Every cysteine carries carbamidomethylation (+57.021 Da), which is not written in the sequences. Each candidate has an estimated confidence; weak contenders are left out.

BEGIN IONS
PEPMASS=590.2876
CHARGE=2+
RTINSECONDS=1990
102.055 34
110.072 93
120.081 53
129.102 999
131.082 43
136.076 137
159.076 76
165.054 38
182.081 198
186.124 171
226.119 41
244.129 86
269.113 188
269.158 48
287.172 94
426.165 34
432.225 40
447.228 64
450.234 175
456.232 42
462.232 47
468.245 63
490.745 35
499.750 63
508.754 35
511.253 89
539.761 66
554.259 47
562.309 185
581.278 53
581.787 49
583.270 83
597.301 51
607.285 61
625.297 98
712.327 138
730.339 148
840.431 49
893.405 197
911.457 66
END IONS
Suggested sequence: TGKYFDKASY 99%
PTMs: none
Chemical formula: C55H78N12O17
Calculated mass: 1178.5608 Da
Intensity explained: 62%
Bonds covered: 9 of 9
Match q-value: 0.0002
From protein: Transketolase (TKT, P29401)
Position in protein: 138-147
Taxon: Homo sapiens
Stretches of unproven order: none
Identified fragments: 120.081 (Imm-F), 131.082 (a2), 136.076 (Imm-Y), 159.076 (b2), 182.081 (y1), 186.124 (internal GK), 244.129 (internal DK), 269.113 (y2), 269.158 (b3-18), 287.172 (b3), 426.165 (internal YFD), 432.225 (b4-18), 447.228 (b8-18^2), 450.234 (b4), 456.232 (b8^2), 462.232 (internal FDKA), 468.245 (y4), 490.745 (b9-18^2), 499.750 (b9^2), 511.253 (y8^2), 539.761 (y9^2), 554.259 (internal KYFD), 581.278 (precursor-18^2), 583.270 (y5), 597.301 (b5), 712.327 (b6), 730.339 (y6), 840.431 (b7), 893.405 (y7), 911.457 (b8)

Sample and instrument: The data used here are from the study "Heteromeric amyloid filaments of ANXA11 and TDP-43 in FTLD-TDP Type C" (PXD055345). Sample organism: Homo sapiens. Experimental condition: material: prefrontal cortex, sarkosyl-insoluble filament extract; clinical group: FTLD-TDP type C; extract: sarkosyl-insoluble, chymotrypsin digest; fraction: 3. The proteins had been digested by chymotrypsin. The peptide ions were fragmented by HCD; the mass spectrometer was Q Exactive Plus.